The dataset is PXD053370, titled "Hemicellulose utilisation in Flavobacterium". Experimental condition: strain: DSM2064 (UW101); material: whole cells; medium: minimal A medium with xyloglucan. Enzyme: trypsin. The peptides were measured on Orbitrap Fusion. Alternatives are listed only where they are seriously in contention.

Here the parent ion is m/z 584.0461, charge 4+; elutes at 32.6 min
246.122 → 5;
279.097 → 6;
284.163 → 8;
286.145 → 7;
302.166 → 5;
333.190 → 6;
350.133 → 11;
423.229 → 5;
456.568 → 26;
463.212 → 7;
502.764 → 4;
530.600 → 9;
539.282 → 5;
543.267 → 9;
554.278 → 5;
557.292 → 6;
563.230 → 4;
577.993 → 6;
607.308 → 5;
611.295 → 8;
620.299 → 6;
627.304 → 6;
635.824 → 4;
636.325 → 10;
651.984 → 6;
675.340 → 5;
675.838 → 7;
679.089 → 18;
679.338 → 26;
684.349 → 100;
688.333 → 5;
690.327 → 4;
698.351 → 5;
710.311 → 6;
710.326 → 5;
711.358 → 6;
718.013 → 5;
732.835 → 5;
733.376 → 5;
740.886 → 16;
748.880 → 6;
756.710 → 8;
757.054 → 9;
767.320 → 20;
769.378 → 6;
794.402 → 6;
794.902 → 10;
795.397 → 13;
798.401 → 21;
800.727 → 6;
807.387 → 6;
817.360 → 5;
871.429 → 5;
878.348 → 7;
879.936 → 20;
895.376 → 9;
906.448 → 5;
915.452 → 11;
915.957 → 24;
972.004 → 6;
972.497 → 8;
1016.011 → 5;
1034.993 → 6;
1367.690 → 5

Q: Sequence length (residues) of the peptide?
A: The peptide has 20 residues.

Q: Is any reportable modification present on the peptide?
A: No reportable modification.

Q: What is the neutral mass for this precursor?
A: The calculation (m/z − 1.00728) × 4 returns 2332.155 Da.

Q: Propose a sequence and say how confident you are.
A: TTTSLAYDIPGKFEETRFEK [near certain]

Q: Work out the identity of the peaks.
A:
279.097  int. YD
286.145  b3-H2O
333.190  int. GKF
350.133  int. AYD
423.229  y3
456.568  y11+++
543.267  y8++
557.292  b6-H2O
607.308  y9++
627.304  y10-NH3++
635.824  y10++
675.340  y11-H2O++
675.838  y11-NH3++
684.349  y11++
698.351  b13++
740.886  y12++
798.401  y13++
871.429  y14-NH3++
879.936  y14++
906.448  y15-H2O++
915.452  y15++
915.957  y15++ isotope
972.004  y16++
972.497  y16++ isotope
1367.690  y11

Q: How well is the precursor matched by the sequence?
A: Theory gives m/z 584.0469; the error is then -1.5 ppm.

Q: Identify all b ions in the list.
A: b13.

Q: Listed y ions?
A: y3, y8, y9, y10, y11, y12, y13, y14, y15 and y16.

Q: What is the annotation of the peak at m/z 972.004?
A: The peak at m/z 972.004 is y16++: the last 16 residues (LAYDIPGKFEETRFEK), charge 2+.